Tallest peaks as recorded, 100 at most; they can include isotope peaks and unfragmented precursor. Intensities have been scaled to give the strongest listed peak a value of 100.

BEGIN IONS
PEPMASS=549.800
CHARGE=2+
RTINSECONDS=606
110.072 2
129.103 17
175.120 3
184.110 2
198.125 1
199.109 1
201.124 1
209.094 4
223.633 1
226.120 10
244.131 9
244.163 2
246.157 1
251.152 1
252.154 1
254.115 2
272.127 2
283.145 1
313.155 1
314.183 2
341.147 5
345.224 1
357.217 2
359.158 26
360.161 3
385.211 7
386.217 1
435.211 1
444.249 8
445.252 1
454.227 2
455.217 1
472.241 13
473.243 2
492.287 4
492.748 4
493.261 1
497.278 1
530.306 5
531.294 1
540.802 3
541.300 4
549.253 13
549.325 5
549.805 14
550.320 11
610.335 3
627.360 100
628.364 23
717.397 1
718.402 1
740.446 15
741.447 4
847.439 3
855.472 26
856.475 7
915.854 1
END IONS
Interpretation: DKDIPGQVAR (confidence 0.99)
Chemical formula: C46H79N15O16
Calculated mass: 1097.5829 Da
Share of listed intensity explained: 75%
Bond coverage: 8 of 9
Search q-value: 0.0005
Neutral mass: 1097.585 Da
Termini: one end was not made by the enzyme
Labelled peaks:
ion	m/z
y1	175.12
b2-H2O	226.12
b2	244.13
y2	246.16
y6(2+)	314.18
b3-H2O	341.15
y3	345.22
int. KDI	357.22
b3	359.16
b3+i	360.16
a4	444.25
a4+i	445.25
b4-H2O	454.23
b4-NH3	455.22
b4	472.24
b4+i	473.24
y9(2+)	492.29
y5	530.31
precursor-H2O(2+)	540.80
precursor(2+)	549.81
y6-NH3	610.34
y6	627.36
y6+i	628.36
y7	740.45
y7+i	741.45
y8	855.47
y8+i	856.48

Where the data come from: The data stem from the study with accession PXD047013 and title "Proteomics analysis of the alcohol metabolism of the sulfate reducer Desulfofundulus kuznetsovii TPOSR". Taxonomy: Desulfofundulus sp. TPOSR. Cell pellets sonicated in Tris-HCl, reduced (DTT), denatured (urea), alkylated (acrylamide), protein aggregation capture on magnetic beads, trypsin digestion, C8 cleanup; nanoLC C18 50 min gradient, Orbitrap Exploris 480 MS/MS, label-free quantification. Experimental condition: strain: TPOSR (DSM 110707); genome: GCF_011393055.1; material: cells; treatment: methanol (20 mM) as electron donor; time: mid-exponential phase. Peptides were generated by digestion with trypsin. The peptide ions were fragmented by HCD; the mass spectrometer was Orbitrap Exploris 480.